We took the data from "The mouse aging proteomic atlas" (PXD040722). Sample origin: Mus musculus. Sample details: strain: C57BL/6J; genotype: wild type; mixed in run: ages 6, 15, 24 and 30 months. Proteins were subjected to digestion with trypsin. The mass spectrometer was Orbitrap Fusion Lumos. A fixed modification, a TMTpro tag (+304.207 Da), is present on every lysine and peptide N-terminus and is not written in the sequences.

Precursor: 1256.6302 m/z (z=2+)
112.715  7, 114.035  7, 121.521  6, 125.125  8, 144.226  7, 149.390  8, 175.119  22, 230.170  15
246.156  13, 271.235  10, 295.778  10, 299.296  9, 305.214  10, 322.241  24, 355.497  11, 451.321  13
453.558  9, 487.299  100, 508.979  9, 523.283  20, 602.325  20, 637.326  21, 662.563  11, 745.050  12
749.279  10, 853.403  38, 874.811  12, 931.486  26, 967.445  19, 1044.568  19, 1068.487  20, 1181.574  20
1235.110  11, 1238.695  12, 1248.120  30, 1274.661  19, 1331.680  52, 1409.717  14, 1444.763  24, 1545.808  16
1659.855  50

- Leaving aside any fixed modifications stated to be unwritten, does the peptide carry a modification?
  Yes. To be listed: dioxidation on W1.

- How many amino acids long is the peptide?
  Number of residues: 19.

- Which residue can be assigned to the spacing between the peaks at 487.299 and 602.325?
  A residue mass of 115.027, that of aspartate (D), matches the observed gap of 115.026.

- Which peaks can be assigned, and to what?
  y1: 175.119
y2: 246.156
tag ion: 305.214
y4: 487.299
b1: 523.283
y5: 602.325
b2: 637.326
b4: 853.403
y8: 931.486
b5: 967.445
y9: 1044.568
b6: 1068.487
b7: 1181.574
precursor-17^2+: 1248.120
y11: 1274.661
y12: 1331.680
y13: 1444.763
y14: 1545.808
y15: 1659.855

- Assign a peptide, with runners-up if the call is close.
  W(+31.99)NTDNTLGTEITVEDQLAR [highly likely, 90%]

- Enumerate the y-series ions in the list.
  y1, y2, y4, y5, y8, y9, y11, y12, y13, y14 and y15.

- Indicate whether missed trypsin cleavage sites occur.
  No.

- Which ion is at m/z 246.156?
  m/z 246.156 is due to y2, that is, the last 2 residues (AR), charge 1+.

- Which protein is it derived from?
  Non-selective voltage-gated ion channel VDAC1 (Vdac1, Q60932), residues 88 to 106.